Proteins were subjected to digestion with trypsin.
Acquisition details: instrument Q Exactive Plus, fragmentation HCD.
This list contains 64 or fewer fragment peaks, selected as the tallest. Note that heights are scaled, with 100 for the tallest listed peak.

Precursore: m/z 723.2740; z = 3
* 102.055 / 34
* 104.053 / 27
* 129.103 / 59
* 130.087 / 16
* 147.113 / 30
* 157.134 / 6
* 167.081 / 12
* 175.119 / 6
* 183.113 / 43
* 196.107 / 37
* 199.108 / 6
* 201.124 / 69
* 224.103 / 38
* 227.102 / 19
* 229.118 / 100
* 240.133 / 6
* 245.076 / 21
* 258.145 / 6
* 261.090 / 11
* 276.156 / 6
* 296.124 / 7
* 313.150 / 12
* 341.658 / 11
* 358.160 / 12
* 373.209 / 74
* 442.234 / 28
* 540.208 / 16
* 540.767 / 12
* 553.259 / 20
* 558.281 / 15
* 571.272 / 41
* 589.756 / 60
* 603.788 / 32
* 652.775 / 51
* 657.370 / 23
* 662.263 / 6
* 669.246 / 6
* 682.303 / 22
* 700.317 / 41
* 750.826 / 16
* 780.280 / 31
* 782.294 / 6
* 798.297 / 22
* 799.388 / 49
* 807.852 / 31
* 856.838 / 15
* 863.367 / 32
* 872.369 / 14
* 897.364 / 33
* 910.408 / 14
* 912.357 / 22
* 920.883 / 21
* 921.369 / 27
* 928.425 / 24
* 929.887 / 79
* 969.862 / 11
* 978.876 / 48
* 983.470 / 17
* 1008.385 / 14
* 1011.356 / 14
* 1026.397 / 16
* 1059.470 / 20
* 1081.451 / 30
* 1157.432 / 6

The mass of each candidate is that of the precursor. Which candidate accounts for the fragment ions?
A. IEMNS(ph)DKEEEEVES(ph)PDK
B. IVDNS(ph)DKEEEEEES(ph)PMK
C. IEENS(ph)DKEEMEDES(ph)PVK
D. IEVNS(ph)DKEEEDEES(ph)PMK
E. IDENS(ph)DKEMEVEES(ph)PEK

Best fit: E

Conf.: 99%
Ion assignments: y1 (147.11), y2 (276.16), y3 (373.21), y4 (540.21), y5 (669.25), y6 (798.30), y7 (897.36), y8 (1026.40), y9 (1157.43), b2 (229.12), b3 (358.16), b8 (1011.36), y1-H2O (129.10), y1-NH3 (130.09), y2-H2O (258.15), y4-H3PO4 (442.23), y5-H3PO4 (571.27), y6-H3PO4 (700.32), y6-H2O (780.28), y7-H3PO4 (799.39), y8-H3PO4 (928.43), y8-H2O (1008.39), y9-H3PO4 (1059.47), y14-H3PO4++ (856.84), y15-H3PO4++ (921.37), y16-H3PO4++ (978.88), a2 (201.12), PE-CO internal (199.11), PE internal (227.10), DE internal (245.08), EM internal (261.09), Imm-E (102.06), Imm-M (104.05)